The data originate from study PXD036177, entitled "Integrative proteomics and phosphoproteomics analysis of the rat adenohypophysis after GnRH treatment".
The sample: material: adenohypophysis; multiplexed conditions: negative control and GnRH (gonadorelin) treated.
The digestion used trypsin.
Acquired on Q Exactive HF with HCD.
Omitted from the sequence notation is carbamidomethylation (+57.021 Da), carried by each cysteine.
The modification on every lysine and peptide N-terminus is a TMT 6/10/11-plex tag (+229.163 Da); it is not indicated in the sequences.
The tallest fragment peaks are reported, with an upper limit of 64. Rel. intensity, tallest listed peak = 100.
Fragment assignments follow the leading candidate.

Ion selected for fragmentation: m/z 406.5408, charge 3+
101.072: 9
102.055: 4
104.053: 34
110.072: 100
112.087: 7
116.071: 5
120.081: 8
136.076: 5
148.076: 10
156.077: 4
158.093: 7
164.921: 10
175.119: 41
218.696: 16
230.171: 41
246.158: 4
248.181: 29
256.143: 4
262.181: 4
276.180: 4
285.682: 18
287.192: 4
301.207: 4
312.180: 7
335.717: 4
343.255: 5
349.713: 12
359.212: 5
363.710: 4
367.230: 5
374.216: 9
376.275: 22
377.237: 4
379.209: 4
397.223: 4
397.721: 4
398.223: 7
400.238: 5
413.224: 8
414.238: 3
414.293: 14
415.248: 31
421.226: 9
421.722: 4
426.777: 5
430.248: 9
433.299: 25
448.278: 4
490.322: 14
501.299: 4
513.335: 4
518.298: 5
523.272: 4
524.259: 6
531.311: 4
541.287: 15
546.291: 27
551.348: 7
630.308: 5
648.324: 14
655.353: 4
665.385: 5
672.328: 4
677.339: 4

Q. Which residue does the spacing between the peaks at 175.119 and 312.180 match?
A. A residue mass of 137.059, that of histidine (H), matches the observed gap of 137.061.

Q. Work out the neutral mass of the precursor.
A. The neutral mass is 1216.601 Da, from (m/z − 1.00728) × 3.

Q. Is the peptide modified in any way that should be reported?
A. Nope.

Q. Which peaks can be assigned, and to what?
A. {"y(1)": 175.119, "y(2)": 312.180, "y(3)": 413.224, "y(4)": 541.287, "y(5)": 672.328, "b(1)": 287.192, "b(2)": 415.248, "b(3)": 546.291, "b(4)": 677.339, "y(1)-NH3": 158.093, "y(4)-H2O": 523.272, "y(4)-NH3": 524.259, "b(2)-NH3": 398.223, "a(3)": 518.298, "imm(Q)": 101.072, "imm(M)": 104.053, "imm(H)": 110.072, "imm(R-NH3)": 112.087, "tag ion": 230.171}

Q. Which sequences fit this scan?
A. GQMMQTHR [99%]